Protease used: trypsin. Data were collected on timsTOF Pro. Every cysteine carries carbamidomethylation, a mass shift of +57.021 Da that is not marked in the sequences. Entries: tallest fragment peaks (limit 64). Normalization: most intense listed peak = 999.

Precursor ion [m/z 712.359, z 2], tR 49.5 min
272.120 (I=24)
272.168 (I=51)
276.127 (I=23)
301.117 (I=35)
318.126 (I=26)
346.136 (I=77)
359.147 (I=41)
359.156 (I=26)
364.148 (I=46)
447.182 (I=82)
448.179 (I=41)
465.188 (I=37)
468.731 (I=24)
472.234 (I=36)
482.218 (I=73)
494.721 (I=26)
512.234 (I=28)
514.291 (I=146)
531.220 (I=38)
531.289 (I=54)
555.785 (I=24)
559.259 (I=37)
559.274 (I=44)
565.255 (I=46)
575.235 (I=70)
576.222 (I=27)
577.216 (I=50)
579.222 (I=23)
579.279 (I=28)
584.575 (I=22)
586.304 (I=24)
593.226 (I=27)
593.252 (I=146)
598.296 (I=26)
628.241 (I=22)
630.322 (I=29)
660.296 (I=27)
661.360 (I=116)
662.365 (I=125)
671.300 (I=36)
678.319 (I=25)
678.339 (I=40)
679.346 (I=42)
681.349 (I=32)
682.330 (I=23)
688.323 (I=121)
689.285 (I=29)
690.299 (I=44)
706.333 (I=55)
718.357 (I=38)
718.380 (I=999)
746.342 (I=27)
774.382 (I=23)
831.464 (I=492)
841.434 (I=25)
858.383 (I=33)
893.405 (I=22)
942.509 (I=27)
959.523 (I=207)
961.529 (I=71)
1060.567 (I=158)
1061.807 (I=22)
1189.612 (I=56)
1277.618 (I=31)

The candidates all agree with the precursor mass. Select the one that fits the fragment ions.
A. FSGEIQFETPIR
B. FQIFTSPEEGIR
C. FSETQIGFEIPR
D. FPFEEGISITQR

C
How many b and y ions does each candidate match? 1 for A, 0 for B, 11 for C and 0 for D.

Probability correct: 0.99
Marked peaks:
ion	m/z
y6	718.380
y7	831.464
y8	959.523
y9	1060.567
y4	514.291
b5	593.252
b6-H2O	688.323
y5	661.360
b4-H2O	447.182
b3-H2O	346.136
b5-H2O	575.235
y10	1189.612
b6	706.333
y2	272.168
b3	364.148
a5	565.255
a6	678.339
b4	465.188
internal ETQI	472.234
b5-NH3	576.222
internal SET	318.126
y10-H2O^2	586.304
b8-NH3	893.405